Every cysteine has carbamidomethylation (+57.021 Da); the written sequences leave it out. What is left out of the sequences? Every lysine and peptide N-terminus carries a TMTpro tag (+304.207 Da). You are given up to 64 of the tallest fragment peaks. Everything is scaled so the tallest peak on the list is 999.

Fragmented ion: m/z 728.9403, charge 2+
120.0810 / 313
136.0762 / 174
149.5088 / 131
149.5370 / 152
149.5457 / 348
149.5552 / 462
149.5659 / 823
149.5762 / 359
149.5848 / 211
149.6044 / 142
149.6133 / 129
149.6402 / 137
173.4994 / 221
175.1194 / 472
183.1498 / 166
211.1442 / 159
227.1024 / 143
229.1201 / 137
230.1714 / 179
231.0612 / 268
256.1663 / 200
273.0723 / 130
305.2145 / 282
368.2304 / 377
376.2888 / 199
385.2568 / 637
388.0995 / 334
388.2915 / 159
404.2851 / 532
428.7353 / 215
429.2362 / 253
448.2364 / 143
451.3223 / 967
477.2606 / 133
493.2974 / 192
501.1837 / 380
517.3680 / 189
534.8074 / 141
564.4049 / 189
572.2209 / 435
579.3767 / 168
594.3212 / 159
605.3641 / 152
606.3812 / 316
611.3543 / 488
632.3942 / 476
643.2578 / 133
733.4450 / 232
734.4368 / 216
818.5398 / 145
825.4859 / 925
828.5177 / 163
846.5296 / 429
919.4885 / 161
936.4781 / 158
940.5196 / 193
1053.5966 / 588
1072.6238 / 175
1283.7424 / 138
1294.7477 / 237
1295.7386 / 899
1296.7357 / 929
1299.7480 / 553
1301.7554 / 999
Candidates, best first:
  VIDTIPEPLR [0.99]
PTMs: only the fixed ones; Formula: C60[13C]7H114N14[15N]2O19; Calculated mass: 1455.8622 Da; Precursor error: +2.7 ppm; Backbone bonds with an ion: 7 of 9; Protein match: Lon protease homolog, mitochondrial (Lonp1, Q8CGK3); Neutral mass: 1455.866 Da; Termini: one end was not made by the enzyme
Ion assignments:
175.1194	y1
305.2145	tag ion
368.2304	y3-NH3
376.2888	a1
385.2568	y3
404.2851	b1
517.3680	b2
594.3212	y5-NH3
611.3543	y5
632.3942	b3
733.4450	b4
825.4859	y7
828.5177	b5-H2O
846.5296	b5
940.5196	y8
1053.5966	y9
1072.6238	b7

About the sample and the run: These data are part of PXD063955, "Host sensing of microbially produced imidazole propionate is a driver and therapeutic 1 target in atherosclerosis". Sample: Mus musculus. The proteins had been digested by trypsin. Tandem mass spectra were obtained on Orbitrap Fusion by means of HCD fragmentation.